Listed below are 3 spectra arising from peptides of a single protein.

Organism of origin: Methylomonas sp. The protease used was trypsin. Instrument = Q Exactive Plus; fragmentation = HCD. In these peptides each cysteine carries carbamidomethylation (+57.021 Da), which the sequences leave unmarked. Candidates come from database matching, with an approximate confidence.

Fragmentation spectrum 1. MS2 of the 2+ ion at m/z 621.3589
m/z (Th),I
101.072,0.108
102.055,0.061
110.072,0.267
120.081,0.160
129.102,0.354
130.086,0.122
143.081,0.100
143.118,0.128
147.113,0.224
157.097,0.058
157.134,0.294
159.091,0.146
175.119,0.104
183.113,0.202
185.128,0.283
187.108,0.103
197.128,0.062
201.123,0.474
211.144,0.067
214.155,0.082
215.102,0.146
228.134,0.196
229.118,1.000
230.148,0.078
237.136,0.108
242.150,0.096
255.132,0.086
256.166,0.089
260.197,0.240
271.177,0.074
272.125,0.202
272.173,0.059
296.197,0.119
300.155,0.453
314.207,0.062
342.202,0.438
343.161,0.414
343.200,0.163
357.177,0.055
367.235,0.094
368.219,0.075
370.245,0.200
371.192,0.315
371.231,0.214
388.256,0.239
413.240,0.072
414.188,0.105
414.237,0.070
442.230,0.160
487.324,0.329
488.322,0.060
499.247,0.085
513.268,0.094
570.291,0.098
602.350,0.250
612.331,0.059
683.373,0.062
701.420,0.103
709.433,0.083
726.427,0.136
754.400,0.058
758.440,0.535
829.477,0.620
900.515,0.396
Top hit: LDLAAGVDVQIK [0.99]
Ions assigned: 147.113 y1, 260.197 y2, 388.256 y3, 487.324 y4, 602.350 y5, 701.420 y6, 758.440 y7, 829.477 y8, 900.515 y9, 229.118 b2, 342.202 b3, 413.240 b4, 129.102 y1-H2O, 130.086 y1-NH3, 370.245 y3-H2O, 371.231 y3-NH3, 201.123 a2, 314.207 a3, 143.081 internal AA, 157.097 internal GV, 157.134 internal LA-CO, 185.128 internal LA, 187.108 internal VD-CO, 214.155 internal QI-CO, 215.102 internal VD, 228.134 internal VQ, 242.150 internal QI, 256.166 internal LAA, 272.125 internal GVD, 300.155 internal DLA, 343.161 internal DVQ, 371.192 internal DLAA, 442.230 internal VDVQ, 101.072 imm. Q

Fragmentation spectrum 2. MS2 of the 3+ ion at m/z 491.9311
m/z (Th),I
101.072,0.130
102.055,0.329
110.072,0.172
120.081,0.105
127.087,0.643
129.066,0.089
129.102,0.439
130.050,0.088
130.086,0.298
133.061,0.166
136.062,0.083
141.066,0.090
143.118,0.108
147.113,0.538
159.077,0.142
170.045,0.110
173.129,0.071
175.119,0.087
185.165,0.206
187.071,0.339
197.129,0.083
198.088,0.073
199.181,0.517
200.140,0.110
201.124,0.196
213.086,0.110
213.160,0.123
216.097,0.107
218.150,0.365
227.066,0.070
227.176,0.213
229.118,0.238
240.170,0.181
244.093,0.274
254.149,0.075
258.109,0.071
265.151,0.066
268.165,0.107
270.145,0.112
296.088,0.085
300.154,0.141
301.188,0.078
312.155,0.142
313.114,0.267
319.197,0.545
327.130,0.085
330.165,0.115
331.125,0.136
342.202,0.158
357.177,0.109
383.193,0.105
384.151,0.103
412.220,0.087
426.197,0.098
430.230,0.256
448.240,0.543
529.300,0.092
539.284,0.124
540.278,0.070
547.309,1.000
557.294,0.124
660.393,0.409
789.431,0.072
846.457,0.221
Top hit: LIDQSAGEIVETAK [0.99]
Ions assigned: 147.113 y1, 218.150 y2, 319.197 y3, 448.240 y4, 547.309 y5, 660.393 y6, 789.431 y7, 846.457 y8, 227.176 b2, 342.202 b3, 557.294 b5, 129.102 y1-H2O, 130.086 y1-NH3, 200.140 y2-H2O, 201.124 y2-NH3, 301.188 y3-H2O, 430.230 y4-H2O, 529.300 y5-H2O, 265.151 y5-H2O++, 539.284 b5-H2O, 199.181 a2, 129.066 internal AG, 141.066 internal SA-H2O, 159.077 internal SA, 185.165 internal IV-CO, 187.071 internal GE, 198.088 internal QS-H2O, 213.160 internal IV, 216.097 internal QS, 229.118 internal ID, 244.093 internal DQ, 258.109 internal AGE, 300.154 internal GEI, 312.155 internal VET-H2O, 313.114 internal DQS-H2O, 330.165 internal VET, 331.125 internal DQS, 357.177 internal IDQ, 101.072 imm. Q, 102.055 imm. E

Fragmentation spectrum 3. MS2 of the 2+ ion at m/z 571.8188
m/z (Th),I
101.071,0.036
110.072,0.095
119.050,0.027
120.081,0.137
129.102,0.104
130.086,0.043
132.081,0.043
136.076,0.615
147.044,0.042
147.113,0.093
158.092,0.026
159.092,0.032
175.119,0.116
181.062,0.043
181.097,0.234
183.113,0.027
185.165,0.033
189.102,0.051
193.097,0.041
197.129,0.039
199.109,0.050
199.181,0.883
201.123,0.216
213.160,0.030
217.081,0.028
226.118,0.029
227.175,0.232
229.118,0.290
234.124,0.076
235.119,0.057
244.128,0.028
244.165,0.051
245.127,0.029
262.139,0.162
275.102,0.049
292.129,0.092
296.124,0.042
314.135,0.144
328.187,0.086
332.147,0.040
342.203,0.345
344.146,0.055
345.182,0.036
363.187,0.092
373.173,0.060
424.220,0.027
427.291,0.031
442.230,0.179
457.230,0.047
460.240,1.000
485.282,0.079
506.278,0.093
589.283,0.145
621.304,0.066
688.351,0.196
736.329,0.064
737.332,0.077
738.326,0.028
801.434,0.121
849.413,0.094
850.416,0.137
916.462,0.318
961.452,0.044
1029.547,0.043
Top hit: LLDIVEPTDK [0.99]
Ions assigned: 147.113 y1, 262.139 y2, 363.187 y3, 460.240 y4, 589.283 y5, 688.351 y6, 801.434 y7, 916.462 y8, 1029.547 y9, 227.175 b2, 342.203 b3, 129.102 y1-H2O, 130.086 y1-NH3, 244.128 y2-H2O, 442.230 y4-H2O, 199.181 a2, 181.097 internal PT-H2O, 185.165 internal IV-CO, 199.109 internal PT, 201.123 internal LD-CO, 213.160 internal IV, 217.081 internal TD, 229.118 internal LD, 296.124 internal PTD-H2O, 314.135 internal PTD, 328.187 internal DIV, 457.230 internal DIVE
Probably mixed in: YQIDDLMSR (2+, m/z 570.77): 175.119 y1, 292.129 b2, 506.278 y4, 621.304 y5, 736.329 y6, 849.413 y7

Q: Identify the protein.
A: Small ribosomal subunit protein uS10 (rpsJ, A0A177LUR7, Methylomonas methanica).

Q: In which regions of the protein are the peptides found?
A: LIDQSAGEIVETAK (17-30), LLDIVEPTDK (73-82), LDLAAGVDVQIK (90-101).

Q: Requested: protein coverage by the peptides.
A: In residues: 36 of 103, or 35%.